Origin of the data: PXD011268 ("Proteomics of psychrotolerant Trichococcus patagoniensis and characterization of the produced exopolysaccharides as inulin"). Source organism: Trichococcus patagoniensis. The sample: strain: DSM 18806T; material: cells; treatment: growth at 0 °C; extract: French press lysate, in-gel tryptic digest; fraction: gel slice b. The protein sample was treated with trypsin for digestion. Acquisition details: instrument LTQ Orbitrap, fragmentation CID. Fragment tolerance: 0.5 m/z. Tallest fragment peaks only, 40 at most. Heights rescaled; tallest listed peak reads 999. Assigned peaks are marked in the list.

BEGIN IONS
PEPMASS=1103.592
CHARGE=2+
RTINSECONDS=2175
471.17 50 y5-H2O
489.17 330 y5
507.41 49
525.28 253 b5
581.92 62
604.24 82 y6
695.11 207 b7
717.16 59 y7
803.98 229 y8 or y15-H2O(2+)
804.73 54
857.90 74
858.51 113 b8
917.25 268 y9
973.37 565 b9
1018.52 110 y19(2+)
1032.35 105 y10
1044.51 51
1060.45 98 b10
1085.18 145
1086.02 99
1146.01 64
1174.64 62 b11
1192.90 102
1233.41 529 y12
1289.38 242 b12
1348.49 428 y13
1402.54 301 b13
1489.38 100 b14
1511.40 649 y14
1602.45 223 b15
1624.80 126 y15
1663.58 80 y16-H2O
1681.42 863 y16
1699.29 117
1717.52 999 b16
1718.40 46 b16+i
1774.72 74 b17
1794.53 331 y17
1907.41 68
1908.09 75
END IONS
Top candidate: LGKLIGLYDSNDISLDGPTSK 99%
Modifications: none | Theoretical neutral mass: 2205.1529 Da | Backbone bonds with an ion: 15 of 20 | Order taken from the database: L1-G2, K3-L4, P18-K21